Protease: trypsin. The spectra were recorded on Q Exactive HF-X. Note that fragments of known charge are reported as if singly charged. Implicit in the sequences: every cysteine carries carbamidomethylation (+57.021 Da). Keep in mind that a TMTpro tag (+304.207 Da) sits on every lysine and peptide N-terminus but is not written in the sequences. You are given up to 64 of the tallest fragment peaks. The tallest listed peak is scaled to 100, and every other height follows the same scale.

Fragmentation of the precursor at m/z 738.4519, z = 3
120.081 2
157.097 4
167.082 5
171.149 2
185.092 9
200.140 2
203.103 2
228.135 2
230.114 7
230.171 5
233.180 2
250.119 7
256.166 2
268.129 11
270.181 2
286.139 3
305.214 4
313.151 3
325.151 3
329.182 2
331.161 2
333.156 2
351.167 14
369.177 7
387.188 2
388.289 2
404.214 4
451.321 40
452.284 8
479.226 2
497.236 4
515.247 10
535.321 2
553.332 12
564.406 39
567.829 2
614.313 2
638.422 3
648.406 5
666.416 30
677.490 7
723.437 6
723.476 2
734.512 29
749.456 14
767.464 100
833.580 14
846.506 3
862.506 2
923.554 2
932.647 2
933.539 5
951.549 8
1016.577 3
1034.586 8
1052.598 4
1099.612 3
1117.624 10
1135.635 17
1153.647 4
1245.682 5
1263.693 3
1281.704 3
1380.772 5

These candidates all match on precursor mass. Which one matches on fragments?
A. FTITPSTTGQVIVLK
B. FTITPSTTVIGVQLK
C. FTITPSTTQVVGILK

The peptide is FTITPSTTQVVGILK (C).

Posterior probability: 99%
Fragment assignments:
y1+ +K 451.321
y2+ +L 564.406
y3+ +I 677.490
y4+ +G 734.512
y5+ +V 833.580
y6+ +V 932.647
b1+ +F 452.284
b2+ +T 553.332
b3+ +I 666.416
b4+ +T 767.464
b6+ +PS 951.549
b7+ +T 1052.598
b8+ +T 1153.647
b9+ +Q 1281.704
b10+ +V 1380.772
b2-H2O+ 535.321
b3-H2O+ 648.406
b4-H2O+ 749.456
b5-H2O+ 846.506
b6-H2O+ 933.539
b7-H2O+ 1034.586
b8-H2O+ 1135.635
b9-H2O+ 1263.693
a3+ 638.422
a6+ 923.554
internal VG 157.097
internal PS-H2O 167.082
internal PS 185.092
internal QV-CO 200.140
internal TT 203.103
internal QV 228.135
internal TQ 230.114
internal VVG 256.166
internal TPS-H2O 268.129
internal VGI 270.181
internal TPS 286.139
internal TTQ-H2O 313.151
internal TQV 329.182
internal TTQ 331.161
internal TPST 387.188
internal PSTTQ 515.247
internal PSTTQV 614.313
immonium F 120.081
cleaved tag 305.214